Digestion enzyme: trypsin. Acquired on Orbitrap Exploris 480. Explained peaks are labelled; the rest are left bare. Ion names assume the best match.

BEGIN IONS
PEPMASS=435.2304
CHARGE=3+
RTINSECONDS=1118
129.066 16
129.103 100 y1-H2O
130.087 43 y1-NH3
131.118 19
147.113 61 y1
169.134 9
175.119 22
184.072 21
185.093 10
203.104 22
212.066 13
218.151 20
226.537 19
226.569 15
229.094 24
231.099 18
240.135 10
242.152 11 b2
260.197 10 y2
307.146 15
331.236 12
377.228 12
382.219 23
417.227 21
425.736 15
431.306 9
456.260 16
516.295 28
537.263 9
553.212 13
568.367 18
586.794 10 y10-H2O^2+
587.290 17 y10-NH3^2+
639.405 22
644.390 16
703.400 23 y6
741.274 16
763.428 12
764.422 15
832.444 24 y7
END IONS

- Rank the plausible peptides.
  IQTEEGEEKLK
Confidence: firm

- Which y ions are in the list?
  y1, y2, y6 and y7.

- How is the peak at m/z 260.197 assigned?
  m/z 260.197, ion y2, the last 2 residues (LK), charge 1+.